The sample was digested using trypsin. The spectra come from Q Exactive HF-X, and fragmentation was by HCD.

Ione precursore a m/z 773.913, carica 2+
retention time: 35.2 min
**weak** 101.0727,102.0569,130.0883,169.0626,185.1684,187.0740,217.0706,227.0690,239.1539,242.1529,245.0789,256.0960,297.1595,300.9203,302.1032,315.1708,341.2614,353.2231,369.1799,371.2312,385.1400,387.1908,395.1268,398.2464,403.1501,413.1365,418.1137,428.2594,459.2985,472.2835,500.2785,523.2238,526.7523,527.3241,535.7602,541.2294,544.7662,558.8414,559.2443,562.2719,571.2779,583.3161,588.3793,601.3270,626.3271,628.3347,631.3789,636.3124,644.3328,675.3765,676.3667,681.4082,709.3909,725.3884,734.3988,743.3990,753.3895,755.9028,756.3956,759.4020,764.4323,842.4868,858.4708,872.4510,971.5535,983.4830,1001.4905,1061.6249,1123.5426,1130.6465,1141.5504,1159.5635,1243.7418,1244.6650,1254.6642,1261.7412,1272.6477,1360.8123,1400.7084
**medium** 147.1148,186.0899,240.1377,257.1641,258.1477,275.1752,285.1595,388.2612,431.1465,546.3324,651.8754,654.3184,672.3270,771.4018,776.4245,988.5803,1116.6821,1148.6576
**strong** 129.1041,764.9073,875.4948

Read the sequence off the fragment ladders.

Precursor m/z 773.913, charge 2+, neutral mass 1545.811 Da.

y series, reading in from the C-terminus, initial value water plus a proton (19.018):
y1 147.1148: +128.0970 = K
y2 275.1752: +128.0604 = Q
y3 388.2612: +113.0860 = L/I
y4 459.2985: +71.0373 = A
y5 546.3324: +87.0339 = S
y6 675.3765: +129.0441 = E
y7 776.4245: +101.0480 = T
y8 875.4948: +99.0703 = V
y9 988.5803: +113.0855 = L/I
y10 1116.6821: +128.1018 = K
What remains between the final y ion and the whole peptide (MH+)? 430.14 = unidentified residues

Stepping through the b ions from the N-terminus, beginning from a proton (1.007):
b2 245.0789: +244.0716 = a gap that fits D + E, or M(+15.99) + P (order open)
b3 302.1032: +57.0243 = G
b4 431.1465: +129.0433 = E
b5 559.2443: +128.0978 = K
b6 672.3270: +113.0827 = L/I
b7 771.4018: +99.0748 = V
b8 872.4510: +101.0492 = T
b9 1001.4905: +129.0395 = E
b11 1159.5635: +158.0730 = a gap that fits A + S, or G + T (order open)
b12 1272.6477: +113.0842 = L/I
b13 1400.7084: +128.0607 = Q
From the end of the b ladder to the whole peptide (MH+, less water): 128.10 = K

Combined: {244.0716}GEKLVTESALQK. These steps give only the mass of each gap. L = Leu or Ile.

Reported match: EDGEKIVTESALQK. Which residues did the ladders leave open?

244.0716 = ED (calculated 244.070)
The whole peptide comes to 1545.789 Da, against 1545.811 measured.

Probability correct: 0.99
Annotated peaks: 101.0727 -> imm Q; 102.0569 -> a1; 129.1041 -> y1-H2O; 130.0883 -> y1-NH3; 147.1148 -> y1; 169.0626 -> GE-H2O internal; 187.0740 -> GE internal; 227.0690 -> b2-H2O; 242.1529 -> LQ internal; 245.0789 -> b2; 257.1641 -> y2-H2O; 258.1477 -> y2-NH3; 275.1752 -> y2; 297.1595 -> GEK-H2O internal; 302.1032 -> b3; 315.1708 -> GEK internal; 341.2614 -> KIV internal; 371.2312 -> y3-NH3; 388.2612 -> y3; 403.1501 -> a4; 413.1365 -> b4-H2O; 428.2594 -> GEKI internal; 431.1465 -> b4; 459.2985 -> y4; 535.7602 -> b10-H2O++; 541.2294 -> b5-H2O; 544.7662 -> b10++; 546.3324 -> y5; 558.8414 -> y10++; 559.2443 -> b5; 571.2779 -> b11-H2O++; 644.3328 -> a6; 651.8754 -> y12++; 654.3184 -> b6-H2O; 672.3270 -> b6; 675.3765 -> y6; 709.3909 -> y13++; 743.3990 -> a7; 753.3895 -> b7-H2O; 759.4020 -> y7-NH3; 764.9073 -> parent-H2O++; 771.4018 -> b7; 776.4245 -> y7; 858.4708 -> y8-NH3; 872.4510 -> b8; 875.4948 -> y8; 971.5535 -> y9-NH3; 983.4830 -> b9-H2O; 988.5803 -> y9; 1001.4905 -> b9; 1116.6821 -> y10; 1141.5504 -> b11-H2O; 1159.5635 -> b11; 1272.6477 -> b12; 1400.7084 -> b13